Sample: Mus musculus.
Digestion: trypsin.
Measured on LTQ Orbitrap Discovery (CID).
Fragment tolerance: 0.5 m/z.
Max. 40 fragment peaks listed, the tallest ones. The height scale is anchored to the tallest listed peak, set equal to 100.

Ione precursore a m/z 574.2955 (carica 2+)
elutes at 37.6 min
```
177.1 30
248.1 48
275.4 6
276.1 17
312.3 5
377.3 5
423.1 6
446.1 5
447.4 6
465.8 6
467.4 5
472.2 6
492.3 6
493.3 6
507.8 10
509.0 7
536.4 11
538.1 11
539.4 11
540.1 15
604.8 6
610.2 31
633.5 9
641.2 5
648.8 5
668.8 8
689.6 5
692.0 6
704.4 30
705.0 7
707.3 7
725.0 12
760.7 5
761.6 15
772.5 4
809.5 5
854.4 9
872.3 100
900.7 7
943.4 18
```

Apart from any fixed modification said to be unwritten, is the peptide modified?
Yes, the following: carbamidomethylation on the N-terminus.

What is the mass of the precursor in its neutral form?
1146.576 Da [(m/z − 1.00728) × 2].

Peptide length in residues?
A total of 9 residues.

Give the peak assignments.
a_1 = 177.1, a_2 = 248.1, b_2 = 276.1, b_3 = 423.1, y_4 = 447.4, y_8++ = 472.2, b_4 = 538.1, y_5 = 610.2, y_6-H2O = 707.3, y_6 = 725.0, y_7-H2O = 854.4, y_7 = 872.3, y_8 = 943.4

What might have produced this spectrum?
(cam)-FAFDYATKK
Match confidence: 0.85

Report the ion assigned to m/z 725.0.
m/z 725.0 is labelled y_6, which refers to the last 6 residues (DYATKK), charge 1+.

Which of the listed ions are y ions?
y4, y5, y6, y7 and y8.

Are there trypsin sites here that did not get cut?
No cut occurred after K8, so the count is 1.

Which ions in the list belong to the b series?
b2, b3 and b4.